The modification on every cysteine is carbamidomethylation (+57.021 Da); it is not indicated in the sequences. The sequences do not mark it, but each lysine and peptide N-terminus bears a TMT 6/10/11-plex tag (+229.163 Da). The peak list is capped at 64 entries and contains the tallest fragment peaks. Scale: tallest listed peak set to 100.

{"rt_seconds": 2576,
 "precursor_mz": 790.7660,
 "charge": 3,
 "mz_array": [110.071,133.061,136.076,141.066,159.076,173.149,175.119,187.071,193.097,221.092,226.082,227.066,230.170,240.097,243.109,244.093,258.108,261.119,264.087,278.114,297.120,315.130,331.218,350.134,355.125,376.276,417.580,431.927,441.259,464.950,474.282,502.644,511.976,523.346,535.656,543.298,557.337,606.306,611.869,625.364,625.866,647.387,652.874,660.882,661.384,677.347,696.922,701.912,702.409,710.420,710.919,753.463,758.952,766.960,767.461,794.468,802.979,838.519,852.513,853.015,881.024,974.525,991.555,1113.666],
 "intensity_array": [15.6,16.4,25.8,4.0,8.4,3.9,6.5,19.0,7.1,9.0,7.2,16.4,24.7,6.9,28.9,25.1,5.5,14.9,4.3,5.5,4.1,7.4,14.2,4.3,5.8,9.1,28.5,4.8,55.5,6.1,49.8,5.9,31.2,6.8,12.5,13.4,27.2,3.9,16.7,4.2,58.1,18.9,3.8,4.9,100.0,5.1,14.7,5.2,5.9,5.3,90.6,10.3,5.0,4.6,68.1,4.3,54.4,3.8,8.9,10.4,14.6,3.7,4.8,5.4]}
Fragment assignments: 133.061: y1, 261.119: y2, 331.218: b1, 543.298: b3, 1113.666: b6, 557.337: b6++, 625.866: b7++, 661.384: b8++, 710.919: b9++, 767.461: b10++, 802.979: b11++, 852.513: b12++, 881.024: b13++, 243.109: y2-H2O, 244.093: y2-NH3, 652.874: b8-NH3++, 701.912: b9-H2O++, 702.409: b9-NH3++, 758.952: b10-NH3++, 794.468: b11-NH3++, 159.076: GE-CO internal, 187.071: GE internal, 193.097: GY-CO internal, 221.092: GY internal, 240.097: EQ-H2O internal, 258.108: EQ internal, 278.114: GYG internal, 297.120: GEQ-H2O internal, 315.130: GEQ internal, 350.134: YGE internal, 110.071: imm H, 136.076: imm Y, 230.170: tag ion, 853.015: b12++ iso1
Top candidate: TPDKVNHAVLAVGYGEQN - 99%
PTMs: only the fixed ones
Precursor error: +0.7 ppm
From protein: Pro-cathepsin H (Ctsh, P49935)
Position in protein: 273-290
Neutral mass: 2369.276 Da
Order not fixed by the main ion series: P2-D3, K4-N6, Y14-E16

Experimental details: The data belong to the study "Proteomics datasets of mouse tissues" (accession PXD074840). The sample was sourced from Mus musculus. Conditions of this sample: strain: C57BL/6N; sex: male and female mixed in TMT set. The digest was prepared with trypsin. MS2 spectra: HCD, acquired on Orbitrap Exploris 240.